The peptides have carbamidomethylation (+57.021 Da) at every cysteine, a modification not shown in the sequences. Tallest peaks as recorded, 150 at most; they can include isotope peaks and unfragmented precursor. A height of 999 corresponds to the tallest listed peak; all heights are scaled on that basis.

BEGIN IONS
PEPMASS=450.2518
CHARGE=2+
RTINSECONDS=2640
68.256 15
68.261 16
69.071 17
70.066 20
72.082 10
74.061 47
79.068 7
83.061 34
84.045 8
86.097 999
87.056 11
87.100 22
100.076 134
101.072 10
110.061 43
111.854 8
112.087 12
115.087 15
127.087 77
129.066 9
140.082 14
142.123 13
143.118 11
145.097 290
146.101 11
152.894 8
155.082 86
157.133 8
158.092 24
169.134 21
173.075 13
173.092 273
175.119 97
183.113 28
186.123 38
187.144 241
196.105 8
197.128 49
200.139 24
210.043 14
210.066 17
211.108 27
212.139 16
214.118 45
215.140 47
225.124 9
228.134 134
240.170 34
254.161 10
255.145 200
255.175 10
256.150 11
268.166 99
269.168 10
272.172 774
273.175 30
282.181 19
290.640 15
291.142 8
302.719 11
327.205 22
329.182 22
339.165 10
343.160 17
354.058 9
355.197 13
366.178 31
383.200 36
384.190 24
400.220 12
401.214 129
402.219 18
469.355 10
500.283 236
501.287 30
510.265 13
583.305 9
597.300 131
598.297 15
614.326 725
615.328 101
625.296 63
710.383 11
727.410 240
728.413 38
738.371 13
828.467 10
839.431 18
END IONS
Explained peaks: y1 = 175.119, y2 = 272.172, y3 = 401.214, y4 = 500.283, y5 = 614.326, y6 = 727.410, b2 = 173.092, b4 = 400.220, y1-NH3 = 158.092, y2-H2O = 254.161, y2-NH3 = 255.145, y3-H2O = 383.200, y3-NH3 = 384.190, y5-NH3 = 597.300, y6-NH3 = 710.383, b2-H2O = 155.082, b3-H2O = 268.166, a2 = 145.097, NV-CO internal = 186.123, TI-CO internal = 187.144, TI-H2O internal = 197.128, IN-CO internal = 200.139, NV internal = 214.118, TI internal = 215.140, IN internal = 228.134, INV internal = 327.205, TIN internal = 329.182, NVE internal = 343.160, Imm-P = 70.066, Imm-V = 72.082, Imm-T = 74.061, Imm-E-H2O = 84.045, Imm-L/I = 86.097, Imm-N = 87.056, Imm-R-NH3 = 112.087, Imm-L/I 13C = 87.100, a2 13C = 146.101, y2-NH3 13C = 256.150, b3-H2O 13C = 269.168, y2 13C = 273.175, y3 13C = 402.219, y4 13C = 501.287, y5 13C = 615.328, y6 13C = 728.413
Best candidate: ATINVEPR
Assignment confidence: firm
PTMs: none | Theoretical neutral mass: 898.4872 Da | Precursor error: +2.0 ppm | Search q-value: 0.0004 | Precursor neutral mass: 898.489 Da

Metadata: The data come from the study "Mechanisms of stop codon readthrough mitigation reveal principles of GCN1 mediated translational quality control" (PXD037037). Species in the dataset: Caenorhabditis elegans and Homo sapiens. Digestion protease: trypsin. The spectra come from Q Exactive HF, and fragmentation was by HCD.